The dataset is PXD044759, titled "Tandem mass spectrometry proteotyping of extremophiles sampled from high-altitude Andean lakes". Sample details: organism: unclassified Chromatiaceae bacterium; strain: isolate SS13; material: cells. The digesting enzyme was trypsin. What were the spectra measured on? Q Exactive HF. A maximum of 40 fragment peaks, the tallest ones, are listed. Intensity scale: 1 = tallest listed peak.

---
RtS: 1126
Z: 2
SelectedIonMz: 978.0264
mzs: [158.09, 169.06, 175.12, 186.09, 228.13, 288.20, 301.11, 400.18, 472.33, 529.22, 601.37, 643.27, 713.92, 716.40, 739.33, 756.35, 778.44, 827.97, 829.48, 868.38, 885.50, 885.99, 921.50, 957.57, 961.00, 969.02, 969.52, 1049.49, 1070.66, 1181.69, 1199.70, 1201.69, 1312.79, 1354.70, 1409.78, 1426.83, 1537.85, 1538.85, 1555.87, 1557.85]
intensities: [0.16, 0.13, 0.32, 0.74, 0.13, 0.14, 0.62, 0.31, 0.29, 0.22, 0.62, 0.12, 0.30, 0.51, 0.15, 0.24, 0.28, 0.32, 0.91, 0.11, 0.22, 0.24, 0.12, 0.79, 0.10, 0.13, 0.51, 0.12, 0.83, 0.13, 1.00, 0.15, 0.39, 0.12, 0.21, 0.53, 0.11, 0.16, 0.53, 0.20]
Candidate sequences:
1. NADVENLELKLDEAILR: 99%
Modified residues: none
Error: +0.6 ppm
Precursor neutral mass: 1954.038 Da
Residues the ladder does not order: N1-A2, A14-I15
Peak labels: 158.09 a(2) | 169.06 b(2)-17 | 175.12 y(1) | 186.09 b(2) | 228.13 internal-NL | 288.20 y(2) | 301.11 b(3) | 400.18 b(4) | 472.33 y(4) | 529.22 b(5) | 601.37 y(5) | 643.27 b(6) | 713.92 y(12)^2+ | 716.40 y(6) | 739.33 b(7)-17 | 756.35 b(7) | 778.44 y(13)^2+ | 827.97 y(14)^2+ | 829.48 y(7) | 868.38 b(8)-17 | 957.57 y(8) | 969.02 precursor-18^2+ | 969.52 precursor-17^2+ | 1070.66 y(9) | 1181.69 y(10)-18 | 1199.70 y(10) | 1312.79 y(11) | 1354.70 b(12) | 1426.83 y(12) | 1538.85 y(13)-17 | 1555.87 y(13)